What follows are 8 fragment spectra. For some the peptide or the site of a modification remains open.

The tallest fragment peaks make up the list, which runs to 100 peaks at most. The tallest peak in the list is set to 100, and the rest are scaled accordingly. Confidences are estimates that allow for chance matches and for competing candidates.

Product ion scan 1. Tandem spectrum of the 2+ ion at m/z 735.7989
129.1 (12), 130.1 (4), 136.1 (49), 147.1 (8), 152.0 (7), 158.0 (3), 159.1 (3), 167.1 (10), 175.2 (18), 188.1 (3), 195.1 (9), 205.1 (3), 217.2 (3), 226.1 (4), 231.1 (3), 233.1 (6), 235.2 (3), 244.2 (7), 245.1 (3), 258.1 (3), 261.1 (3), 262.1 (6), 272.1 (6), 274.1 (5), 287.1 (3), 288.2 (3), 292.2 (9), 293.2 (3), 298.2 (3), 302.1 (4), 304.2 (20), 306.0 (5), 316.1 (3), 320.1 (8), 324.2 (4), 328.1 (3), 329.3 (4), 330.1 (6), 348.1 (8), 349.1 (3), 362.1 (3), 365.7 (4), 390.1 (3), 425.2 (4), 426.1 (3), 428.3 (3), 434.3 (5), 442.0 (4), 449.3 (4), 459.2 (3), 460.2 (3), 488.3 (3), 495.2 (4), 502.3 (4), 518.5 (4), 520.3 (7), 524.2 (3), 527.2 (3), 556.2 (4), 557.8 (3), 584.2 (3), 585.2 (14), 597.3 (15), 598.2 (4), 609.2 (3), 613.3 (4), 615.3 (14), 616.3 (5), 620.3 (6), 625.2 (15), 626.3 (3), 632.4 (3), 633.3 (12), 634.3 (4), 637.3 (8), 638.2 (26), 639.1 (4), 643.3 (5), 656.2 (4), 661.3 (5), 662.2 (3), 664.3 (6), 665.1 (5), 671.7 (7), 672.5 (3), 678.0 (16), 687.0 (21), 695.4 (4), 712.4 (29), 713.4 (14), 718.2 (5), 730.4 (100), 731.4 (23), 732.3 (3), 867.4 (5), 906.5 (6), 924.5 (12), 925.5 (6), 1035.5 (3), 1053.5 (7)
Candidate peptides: {"S[+79.9663]SYEGHPLSEER": "55%", "SS[+79.9663]YEGHPLSEER": "45%"}
Fragment annotation (best match):
175.2: y1
304.2: y2
520.3: y4
633.3: y5
730.4: y6
867.4: y7
924.5: y8
1053.5: y9
615.3: y5-H2O
712.4: y6-H2O
906.5: y8-H2O
1035.5: y9-H2O
320.1: b3-H3PO4
449.3: b4-H3PO4
643.3: b6-H3PO4
390.1: a3
687.0: parent-H3PO4^2
136.1: imm(Y)
634.3: y5+i
731.4: y6+i
925.5: y8+i

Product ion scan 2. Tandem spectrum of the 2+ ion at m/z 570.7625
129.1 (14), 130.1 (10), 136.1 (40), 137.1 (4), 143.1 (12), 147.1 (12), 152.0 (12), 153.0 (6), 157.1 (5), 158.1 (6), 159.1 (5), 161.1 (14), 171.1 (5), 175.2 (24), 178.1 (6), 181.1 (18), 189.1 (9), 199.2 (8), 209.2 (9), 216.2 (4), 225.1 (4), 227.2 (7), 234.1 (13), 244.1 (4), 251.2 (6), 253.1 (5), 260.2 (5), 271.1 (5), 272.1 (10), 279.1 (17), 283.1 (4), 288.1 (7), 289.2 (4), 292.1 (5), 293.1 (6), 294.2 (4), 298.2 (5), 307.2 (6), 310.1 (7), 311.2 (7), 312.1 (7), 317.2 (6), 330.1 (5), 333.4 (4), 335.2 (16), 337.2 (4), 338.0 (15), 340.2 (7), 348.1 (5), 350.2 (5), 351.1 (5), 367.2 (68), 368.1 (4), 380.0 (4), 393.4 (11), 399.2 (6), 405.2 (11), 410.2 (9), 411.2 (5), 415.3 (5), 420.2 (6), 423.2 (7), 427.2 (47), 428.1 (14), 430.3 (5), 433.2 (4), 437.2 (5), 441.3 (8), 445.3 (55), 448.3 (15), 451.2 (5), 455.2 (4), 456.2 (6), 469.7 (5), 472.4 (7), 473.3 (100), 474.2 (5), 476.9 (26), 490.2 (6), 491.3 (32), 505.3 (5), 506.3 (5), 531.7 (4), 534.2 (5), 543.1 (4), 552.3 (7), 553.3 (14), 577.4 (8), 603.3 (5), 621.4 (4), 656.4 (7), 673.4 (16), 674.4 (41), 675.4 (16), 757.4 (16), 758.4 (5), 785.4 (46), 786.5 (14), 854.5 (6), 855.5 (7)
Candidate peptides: none found

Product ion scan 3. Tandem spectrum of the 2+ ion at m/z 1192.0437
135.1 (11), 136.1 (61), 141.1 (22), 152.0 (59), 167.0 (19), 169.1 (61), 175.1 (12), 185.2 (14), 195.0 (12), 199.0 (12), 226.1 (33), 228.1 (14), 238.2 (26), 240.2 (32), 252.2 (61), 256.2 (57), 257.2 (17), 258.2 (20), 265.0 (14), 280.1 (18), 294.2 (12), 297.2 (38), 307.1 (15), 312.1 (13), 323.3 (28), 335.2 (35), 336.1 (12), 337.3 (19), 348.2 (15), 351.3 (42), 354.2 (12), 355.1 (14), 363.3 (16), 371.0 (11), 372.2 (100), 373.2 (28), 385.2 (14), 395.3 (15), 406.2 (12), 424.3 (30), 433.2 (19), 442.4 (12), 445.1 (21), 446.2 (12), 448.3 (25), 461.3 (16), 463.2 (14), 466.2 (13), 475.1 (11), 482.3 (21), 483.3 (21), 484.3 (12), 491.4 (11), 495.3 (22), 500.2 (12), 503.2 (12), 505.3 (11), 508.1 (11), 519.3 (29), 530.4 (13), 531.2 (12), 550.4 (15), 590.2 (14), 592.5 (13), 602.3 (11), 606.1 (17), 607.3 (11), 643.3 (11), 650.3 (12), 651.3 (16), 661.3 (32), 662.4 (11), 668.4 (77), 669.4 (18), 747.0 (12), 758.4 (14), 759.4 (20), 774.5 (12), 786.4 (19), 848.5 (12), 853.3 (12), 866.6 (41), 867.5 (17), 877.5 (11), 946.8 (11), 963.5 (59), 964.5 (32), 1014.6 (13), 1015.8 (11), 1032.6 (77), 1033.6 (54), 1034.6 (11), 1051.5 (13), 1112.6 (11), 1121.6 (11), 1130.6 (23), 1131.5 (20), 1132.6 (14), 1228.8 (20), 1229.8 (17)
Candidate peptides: no reliable match

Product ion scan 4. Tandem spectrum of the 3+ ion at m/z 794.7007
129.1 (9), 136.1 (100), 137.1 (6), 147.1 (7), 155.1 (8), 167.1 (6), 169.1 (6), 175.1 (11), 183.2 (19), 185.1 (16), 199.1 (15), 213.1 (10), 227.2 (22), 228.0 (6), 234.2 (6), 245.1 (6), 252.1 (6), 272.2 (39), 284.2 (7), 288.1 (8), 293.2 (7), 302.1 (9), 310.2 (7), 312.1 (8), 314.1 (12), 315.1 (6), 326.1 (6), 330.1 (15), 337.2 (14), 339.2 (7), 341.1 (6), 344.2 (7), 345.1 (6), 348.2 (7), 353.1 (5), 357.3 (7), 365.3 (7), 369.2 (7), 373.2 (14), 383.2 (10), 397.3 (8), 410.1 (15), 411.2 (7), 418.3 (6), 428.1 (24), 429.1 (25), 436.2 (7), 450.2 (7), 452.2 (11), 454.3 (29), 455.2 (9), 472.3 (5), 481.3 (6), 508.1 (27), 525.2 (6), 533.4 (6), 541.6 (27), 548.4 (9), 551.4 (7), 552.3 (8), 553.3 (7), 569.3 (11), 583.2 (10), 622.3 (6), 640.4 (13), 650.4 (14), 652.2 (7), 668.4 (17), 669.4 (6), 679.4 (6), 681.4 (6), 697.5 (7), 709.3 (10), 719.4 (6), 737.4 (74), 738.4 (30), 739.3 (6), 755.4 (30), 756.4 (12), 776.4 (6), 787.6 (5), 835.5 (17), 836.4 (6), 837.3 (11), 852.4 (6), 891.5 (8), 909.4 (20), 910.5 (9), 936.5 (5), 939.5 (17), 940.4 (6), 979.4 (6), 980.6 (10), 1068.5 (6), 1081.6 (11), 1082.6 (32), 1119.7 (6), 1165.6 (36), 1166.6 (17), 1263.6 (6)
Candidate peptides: {"DPPSATVSPGPIPESDPADLS[+79.9663]PR": "99%"}
Elemental formula: C99H157N26O40P; Calculated mass: 2381.0788 Da; Matched intensity: 40%; Bond coverage: 13 of 22; Order not shown by the fragments: D1-P2, A5-T6, P9-G10, P11-I12, P13-D16, A18-D19, L20-S21
Fragment annotation:
175.1: y1
272.2: y2
552.3: y4
738.4: y6
835.5: y7
1263.6: y11
213.1: b2
310.2: b3
397.3: b4
199.1: b4^2
569.3: b6
668.4: b7
755.4: b8
909.4: b10
1119.7: b12
454.3: y4-H3PO4
939.5: y9-H3PO4
1068.5: y10-H3PO4
1165.6: y11-H3PO4
450.2: b5-H2O
891.5: b10-H2O
185.1: a2
640.4: y6-H3PO4 or a7
650.4: b7-H2O or y5-NH3
737.4: y13^2 or y7-H3PO4
455.2: y4-H3PO4+i
669.4: b7+i
739.3: y6+i
756.4: b8+i
836.4: y7+i
910.5: b10+i
940.4: y9-H3PO4+i

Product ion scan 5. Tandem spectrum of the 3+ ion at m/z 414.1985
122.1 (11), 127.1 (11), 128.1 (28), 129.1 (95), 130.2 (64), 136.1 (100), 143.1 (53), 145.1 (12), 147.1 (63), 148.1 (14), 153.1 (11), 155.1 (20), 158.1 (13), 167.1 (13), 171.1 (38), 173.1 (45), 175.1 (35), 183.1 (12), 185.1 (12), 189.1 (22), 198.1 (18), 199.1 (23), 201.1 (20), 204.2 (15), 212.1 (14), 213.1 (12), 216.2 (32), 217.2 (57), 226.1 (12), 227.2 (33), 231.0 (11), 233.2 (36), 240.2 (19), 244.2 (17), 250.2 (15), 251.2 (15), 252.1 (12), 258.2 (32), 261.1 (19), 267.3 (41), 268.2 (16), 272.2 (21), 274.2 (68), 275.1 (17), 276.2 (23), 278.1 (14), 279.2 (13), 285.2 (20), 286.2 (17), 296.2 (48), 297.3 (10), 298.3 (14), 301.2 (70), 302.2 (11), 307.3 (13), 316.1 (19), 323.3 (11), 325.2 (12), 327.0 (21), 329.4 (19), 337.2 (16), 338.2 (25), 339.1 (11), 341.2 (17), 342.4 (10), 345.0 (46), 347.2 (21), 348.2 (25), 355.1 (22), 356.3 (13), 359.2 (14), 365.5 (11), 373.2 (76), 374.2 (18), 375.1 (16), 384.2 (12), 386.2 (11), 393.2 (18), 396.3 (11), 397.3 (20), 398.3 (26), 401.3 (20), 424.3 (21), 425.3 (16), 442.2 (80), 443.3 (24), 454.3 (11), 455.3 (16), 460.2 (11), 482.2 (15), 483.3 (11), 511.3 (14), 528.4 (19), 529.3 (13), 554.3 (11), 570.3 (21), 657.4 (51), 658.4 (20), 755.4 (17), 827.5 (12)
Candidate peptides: {"VTDGIS[+79.9663]KSPEK": "45%", "VT[+79.9663]DGISKSPEK": "40%", "VTDGISKS[+79.9663]PEK": "10%"}
Fragment annotation (best match):
147.1: y1
276.2: y2
460.2: y4
755.4: y6
201.1: b2
316.1: b3
129.1: y1-H2O
173.1: a2
373.2: y3 or b4

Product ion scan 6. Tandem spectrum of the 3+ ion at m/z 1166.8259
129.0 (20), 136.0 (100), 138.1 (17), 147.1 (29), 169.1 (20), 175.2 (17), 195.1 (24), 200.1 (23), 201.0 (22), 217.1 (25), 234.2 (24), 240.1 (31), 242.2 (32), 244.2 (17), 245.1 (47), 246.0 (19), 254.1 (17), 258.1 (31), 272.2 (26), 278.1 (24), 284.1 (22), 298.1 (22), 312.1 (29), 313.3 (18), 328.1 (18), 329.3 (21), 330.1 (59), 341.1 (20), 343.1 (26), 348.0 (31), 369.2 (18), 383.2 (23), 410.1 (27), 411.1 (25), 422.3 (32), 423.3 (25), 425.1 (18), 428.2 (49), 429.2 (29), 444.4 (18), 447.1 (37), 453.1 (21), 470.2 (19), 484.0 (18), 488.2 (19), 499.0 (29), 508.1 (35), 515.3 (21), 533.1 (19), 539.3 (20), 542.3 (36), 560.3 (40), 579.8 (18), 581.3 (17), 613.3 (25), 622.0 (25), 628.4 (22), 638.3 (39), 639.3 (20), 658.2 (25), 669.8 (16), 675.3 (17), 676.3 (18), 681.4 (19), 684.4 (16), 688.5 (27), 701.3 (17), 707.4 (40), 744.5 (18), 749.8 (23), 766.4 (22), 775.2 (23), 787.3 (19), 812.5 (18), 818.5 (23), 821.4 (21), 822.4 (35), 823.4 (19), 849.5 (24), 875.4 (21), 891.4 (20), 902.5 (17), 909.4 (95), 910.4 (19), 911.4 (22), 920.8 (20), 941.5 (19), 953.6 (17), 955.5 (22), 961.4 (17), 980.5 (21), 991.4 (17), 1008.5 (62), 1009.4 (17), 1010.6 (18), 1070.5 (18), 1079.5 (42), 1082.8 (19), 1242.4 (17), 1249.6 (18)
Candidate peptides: unassigned

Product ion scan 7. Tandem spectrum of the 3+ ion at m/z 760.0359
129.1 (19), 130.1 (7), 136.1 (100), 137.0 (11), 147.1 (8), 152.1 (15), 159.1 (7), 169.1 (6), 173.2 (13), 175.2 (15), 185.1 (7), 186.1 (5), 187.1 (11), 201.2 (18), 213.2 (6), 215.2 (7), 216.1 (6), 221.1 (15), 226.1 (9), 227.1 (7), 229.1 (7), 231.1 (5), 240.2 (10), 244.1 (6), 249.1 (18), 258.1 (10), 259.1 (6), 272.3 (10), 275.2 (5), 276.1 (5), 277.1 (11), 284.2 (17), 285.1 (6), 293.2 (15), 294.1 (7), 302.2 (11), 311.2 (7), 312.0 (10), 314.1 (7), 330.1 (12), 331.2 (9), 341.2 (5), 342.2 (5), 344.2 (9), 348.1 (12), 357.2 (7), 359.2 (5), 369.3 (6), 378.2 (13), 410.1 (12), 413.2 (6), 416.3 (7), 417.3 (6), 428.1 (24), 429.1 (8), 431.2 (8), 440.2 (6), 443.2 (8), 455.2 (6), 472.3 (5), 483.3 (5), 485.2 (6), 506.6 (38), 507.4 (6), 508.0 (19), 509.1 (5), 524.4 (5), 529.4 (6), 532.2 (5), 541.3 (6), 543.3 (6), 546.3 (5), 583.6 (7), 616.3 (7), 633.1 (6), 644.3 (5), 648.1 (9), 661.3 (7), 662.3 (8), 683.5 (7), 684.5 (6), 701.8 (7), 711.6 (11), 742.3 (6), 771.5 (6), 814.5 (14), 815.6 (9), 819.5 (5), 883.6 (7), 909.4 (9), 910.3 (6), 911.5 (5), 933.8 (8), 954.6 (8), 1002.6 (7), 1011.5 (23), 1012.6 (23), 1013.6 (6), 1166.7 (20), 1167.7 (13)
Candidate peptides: {"VSQDLDVEKPDAS[+79.9663]PTSLQLR": "98%"}
Elemental formula: C93H157N26O38P; Calculated mass: 2277.0890 Da; Matched intensity: 16%; Bond coverage: 7 of 19; Order not shown by the fragments: V1-S2, Q3-L5, D6-S13, P14-T15, Q18-L19
Fragment annotation:
175.2: y1
416.3: y3
529.4: y4
616.3: y5
814.5: y7
187.1: b2
543.3: b5
954.6: y9-H3PO4
1166.7: y11-H3PO4
648.1: y12-H3PO4^2
819.5: y15-H3PO4^2
413.2: b4-NH3
159.1: a2
508.0: b9^2 or y13^3
815.6: y7+i
1167.7: y11-H3PO4+i

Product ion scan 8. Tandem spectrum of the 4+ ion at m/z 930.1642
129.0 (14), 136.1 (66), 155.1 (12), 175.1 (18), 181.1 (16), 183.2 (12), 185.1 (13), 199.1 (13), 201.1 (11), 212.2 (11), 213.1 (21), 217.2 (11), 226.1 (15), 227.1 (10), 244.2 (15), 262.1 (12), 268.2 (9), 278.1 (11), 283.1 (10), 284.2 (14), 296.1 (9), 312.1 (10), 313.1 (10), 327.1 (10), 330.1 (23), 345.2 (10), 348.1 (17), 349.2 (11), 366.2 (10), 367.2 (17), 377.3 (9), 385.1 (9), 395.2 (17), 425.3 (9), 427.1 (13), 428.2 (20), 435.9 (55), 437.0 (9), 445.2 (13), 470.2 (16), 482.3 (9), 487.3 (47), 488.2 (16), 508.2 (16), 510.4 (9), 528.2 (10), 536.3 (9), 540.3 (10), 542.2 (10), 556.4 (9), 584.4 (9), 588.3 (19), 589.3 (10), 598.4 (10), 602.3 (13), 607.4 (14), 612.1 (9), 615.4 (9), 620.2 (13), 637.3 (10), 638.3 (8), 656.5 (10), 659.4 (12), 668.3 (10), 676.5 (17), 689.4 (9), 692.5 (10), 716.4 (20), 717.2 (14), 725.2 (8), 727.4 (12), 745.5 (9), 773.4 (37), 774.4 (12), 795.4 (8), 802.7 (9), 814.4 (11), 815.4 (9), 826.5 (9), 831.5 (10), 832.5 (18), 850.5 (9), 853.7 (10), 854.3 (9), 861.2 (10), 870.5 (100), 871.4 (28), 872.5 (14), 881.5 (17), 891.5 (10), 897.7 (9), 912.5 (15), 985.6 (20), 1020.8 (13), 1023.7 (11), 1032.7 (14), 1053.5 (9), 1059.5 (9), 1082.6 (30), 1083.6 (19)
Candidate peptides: no confident match

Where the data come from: Taxonomy: Mus musculus. Instrument | Orbitrap Fusion Lumos. Fragment masses are of low resolution, good to about 0.5 m/z.